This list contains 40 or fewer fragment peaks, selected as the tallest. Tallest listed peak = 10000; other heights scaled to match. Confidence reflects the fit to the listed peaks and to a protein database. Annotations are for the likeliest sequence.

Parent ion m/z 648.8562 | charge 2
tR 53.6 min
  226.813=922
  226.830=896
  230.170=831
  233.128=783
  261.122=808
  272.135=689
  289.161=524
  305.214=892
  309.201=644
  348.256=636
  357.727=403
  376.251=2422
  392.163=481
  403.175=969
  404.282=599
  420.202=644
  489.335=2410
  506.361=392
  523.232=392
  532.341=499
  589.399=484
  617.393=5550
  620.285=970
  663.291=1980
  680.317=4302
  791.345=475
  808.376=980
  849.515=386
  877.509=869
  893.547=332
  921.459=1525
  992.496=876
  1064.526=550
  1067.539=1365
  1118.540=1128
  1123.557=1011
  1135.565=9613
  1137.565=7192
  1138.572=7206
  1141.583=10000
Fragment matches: 272.135 is y3-NH3, 289.161 is y3, 305.214 is intact tag, 348.256 is a1, 376.251 is b1, 392.163 is internal PYM, 403.175 is y4-NH3, 420.202 is y4, 489.335 is b2, 589.399 is a3, 617.393 is b3, 663.291 is y6-NH3, 680.317 is y6, 791.345 is y7-NH3, 808.376 is y7, 849.515 is a5, 877.509 is b5, 921.459 is y8
Shortlist:
1. [+304.2071]-ALQPYMGGR (99%)
Chemical formula: C51[13C]7H94N14[15N]2O15S
Calculated mass: 1295.6981 Da
Bonds covered: 5 of 8
Protein match: Serine--tRNA ligase (serS, Q6MRK1)
Location: 418-426

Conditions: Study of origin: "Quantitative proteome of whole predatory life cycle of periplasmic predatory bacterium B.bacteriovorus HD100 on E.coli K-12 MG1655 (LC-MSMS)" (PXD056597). Material from Bdellovibrio bacteriovorus HD100 was analysed. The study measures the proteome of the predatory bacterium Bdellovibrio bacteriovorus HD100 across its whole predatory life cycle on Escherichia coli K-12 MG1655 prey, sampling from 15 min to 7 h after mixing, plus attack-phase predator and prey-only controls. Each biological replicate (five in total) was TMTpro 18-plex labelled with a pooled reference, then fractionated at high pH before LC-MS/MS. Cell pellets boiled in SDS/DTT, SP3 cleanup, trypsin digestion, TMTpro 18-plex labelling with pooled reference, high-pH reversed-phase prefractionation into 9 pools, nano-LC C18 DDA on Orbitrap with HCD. Sample details: strain: HD100 and K-12 MG1655; material: cell pellet; genotype: wild type; medium: Ca/HEPES buffer. Digest: trypsin. The instrument in this experiment was Orbitrap Fusion Lumos.